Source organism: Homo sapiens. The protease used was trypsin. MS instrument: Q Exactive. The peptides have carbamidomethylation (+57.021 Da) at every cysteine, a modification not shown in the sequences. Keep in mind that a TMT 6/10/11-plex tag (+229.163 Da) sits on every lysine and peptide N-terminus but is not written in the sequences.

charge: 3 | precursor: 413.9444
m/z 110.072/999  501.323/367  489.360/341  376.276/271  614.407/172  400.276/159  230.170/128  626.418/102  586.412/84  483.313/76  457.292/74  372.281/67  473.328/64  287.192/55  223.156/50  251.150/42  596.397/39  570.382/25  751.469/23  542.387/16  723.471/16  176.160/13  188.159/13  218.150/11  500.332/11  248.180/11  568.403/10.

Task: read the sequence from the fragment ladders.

The neutral mass calculated from the precursor m/z 413.9444 and charge 3+ is 1238.811 Da.

y ladder, read from the C-terminal end, beginning with water plus a proton (19.018):
y1 376.276: +357.258 = K(+229.16)
y2 489.360: +113.084 = L/I
y3 626.418: +137.058 = H
Beyond the last y ion, up to the whole peptide (MH+): 613.40 = a stretch of undetermined residues

We read the b series from the N-terminus, starting from a proton (1.007):
b1 287.192: +286.185 = G with the terminal +229.16
b2 400.276: +113.084 = L/I
b3 501.323: +101.047 = T
b4 614.407: +113.084 = L/I
b5 751.469: +137.062 = H
Spacing between the final b ion and MH+ minus water: 470.34 = a gap that could be K(+229.16) + L/I

Calculated mass 1238.812 Da; matched peptide GLTLHLK. These steps cannot tell L from I.

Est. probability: 0.99
Ion assignments:
imm H 110.072
int. LH-CO 223.156
whole tag 230.170
int. LH 251.150
b1 287.192
a2 372.281
y1 376.276
b2 400.276
a3 473.328
b3-H2O 483.313
y2 489.360
b3 501.323
a4 586.412
b4-H2O 596.397
b4 614.407
y3 626.418
a5 723.471
b5 751.469